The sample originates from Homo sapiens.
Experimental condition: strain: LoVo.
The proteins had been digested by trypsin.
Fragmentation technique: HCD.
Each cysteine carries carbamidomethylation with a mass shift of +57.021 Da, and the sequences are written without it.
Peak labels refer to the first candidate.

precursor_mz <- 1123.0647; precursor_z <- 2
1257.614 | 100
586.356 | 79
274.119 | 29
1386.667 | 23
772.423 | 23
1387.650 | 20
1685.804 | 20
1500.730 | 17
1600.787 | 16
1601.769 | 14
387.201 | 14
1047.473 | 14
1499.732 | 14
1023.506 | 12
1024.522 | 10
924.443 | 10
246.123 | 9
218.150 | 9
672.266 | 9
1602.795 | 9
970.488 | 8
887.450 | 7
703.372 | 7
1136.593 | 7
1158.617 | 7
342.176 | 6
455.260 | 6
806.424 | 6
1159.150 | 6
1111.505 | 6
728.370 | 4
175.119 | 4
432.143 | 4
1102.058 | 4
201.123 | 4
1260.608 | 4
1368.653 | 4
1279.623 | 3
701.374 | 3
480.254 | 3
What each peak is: y12 at 1257.61, y6 at 586.36, b2 at 274.12, y13 at 1386.67, y8 at 772.42, y14 isotope at 1500.73, y15 at 1600.79, b3 at 387.20, y10 at 1047.47, y14 at 1499.73, a2 at 246.12, y2 at 218.15, PICDAD internal at 672.27, b8-H2O at 970.49, y9 at 887.45, b6-H2O at 728.37, y2-NH3 at 201.12, y13-H2O at 1368.65, y7 at 701.37
Best hit: SWLSK[Carbamyl]TLEPICDADPSALAK (confidence 0.95) or [Carbamyl]-SWLSKTLEPICDADPSALAK (confidence 0.05)
The fragments leave the site open.
PTMs: carbamylation on K5
Molecular formula: C98H157N25O33S
Precursor error: +2.3 ppm
Bonds covered: 12 of 19